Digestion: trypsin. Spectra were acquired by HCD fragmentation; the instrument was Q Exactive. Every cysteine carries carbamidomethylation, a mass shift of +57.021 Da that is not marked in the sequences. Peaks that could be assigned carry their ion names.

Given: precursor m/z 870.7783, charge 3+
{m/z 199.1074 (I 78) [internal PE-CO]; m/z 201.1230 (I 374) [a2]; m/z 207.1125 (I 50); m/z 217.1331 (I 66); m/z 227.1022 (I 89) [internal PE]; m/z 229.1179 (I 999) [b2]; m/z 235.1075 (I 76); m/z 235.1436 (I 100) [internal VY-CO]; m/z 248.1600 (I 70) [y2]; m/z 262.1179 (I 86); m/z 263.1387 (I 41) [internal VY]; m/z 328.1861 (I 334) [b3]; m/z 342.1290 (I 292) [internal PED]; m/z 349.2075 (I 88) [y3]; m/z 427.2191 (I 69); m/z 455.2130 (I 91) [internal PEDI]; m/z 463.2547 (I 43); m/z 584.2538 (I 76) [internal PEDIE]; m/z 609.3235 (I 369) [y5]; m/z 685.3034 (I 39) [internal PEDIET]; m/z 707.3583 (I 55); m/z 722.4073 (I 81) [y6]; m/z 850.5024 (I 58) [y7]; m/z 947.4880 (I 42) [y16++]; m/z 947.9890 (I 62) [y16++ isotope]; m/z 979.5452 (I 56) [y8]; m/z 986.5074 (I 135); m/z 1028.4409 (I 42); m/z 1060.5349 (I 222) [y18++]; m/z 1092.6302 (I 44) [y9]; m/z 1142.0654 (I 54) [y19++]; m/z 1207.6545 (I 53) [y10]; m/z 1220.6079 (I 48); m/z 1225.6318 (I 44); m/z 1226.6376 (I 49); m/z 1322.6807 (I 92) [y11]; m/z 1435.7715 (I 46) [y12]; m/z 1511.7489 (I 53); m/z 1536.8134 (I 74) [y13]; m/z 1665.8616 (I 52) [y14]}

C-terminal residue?
That is lysine (K).

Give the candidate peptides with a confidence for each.
VEVYPEDIETLDDIEKLPYTTK (0.99)

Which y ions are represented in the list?
y2, y3, y5, y6, y7, y8, y9, y10, y11, y12, y13, y14, y16, y18 and y19.